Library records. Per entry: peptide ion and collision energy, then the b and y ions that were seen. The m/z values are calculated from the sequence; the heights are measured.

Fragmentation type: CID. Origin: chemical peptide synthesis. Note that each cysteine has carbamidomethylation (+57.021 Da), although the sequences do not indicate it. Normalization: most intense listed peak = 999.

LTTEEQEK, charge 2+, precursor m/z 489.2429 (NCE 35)
```text
215.139 ... 280 = b2,
276.155 ... 20 = y2,
382.177 ... 120 = y6++,
404.214 ... 50 = y3,
432.701 ... 30 = y7++,
445.229 ... 30 = b4,
533.257 ... 90 = y4,
574.272 ... 20 = b5,
662.299 ... 110 = y5,
702.330 ... 10 = b6,
763.347 ... 999 = y6,
831.373 ... 30 = b7,
864.395 ... 100 = y7
```

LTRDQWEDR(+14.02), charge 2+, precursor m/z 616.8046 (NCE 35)
```text
189.135 ... 270 = y1,
215.139 ... 20 = b2,
304.162 ... 539 = y2,
371.240 ... 60 = b3,
433.204 ... 60 = y3,
465.227 ... 20 = b7++,
486.267 ... 450 = b4,
509.739 ... 110 = y7++,
522.741 ... 40 = b8++,
560.263 ... 120 = y8++,
747.342 ... 270 = y5,
800.405 ... 100 = b6,
862.369 ... 270 = y6,
929.448 ... 999 = b7,
1044.474 ... 939 = b8
```

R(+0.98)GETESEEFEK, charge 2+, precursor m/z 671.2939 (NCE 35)
```text
215.114 ... 10 = b2,
276.155 ... 80 = y2,
344.156 ... 50 = b3,
384.674 ... 50 = y6++,
423.224 ... 260 = y3,
445.204 ... 30 = b4,
499.719 ... 20 = y8++,
552.266 ... 220 = y4,
564.241 ... 30 = y9++,
574.247 ... 40 = b5,
592.751 ... 30 = y10++,
598.241 ... 10 = b10++,
681.309 ... 180 = y5,
768.341 ... 999 = y6,
790.321 ... 20 = b7,
897.384 ... 400 = y7,
919.364 ... 40 = b8,
998.431 ... 549 = y8,
1066.432 ... 20 = b9,
1127.474 ... 60 = y9,
1184.495 ... 80 = y10,
1195.475 ... 50 = b10
```

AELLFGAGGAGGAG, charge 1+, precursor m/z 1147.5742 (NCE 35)
```text
446.199 ... 50 = y7,
517.237 ... 40 = y8,
574.258 ... 240 = y9,
631.345 ... 30 = b6,
702.382 ... 170 = b7,
721.326 ... 230 = y10,
759.404 ... 120 = b8,
816.425 ... 140 = b9,
834.410 ... 120 = y11,
887.462 ... 519 = b10,
944.484 ... 200 = b11,
947.495 ... 90 = y12,
1001.505 ... 300 = b12,
1072.542 ... 999 = b13
```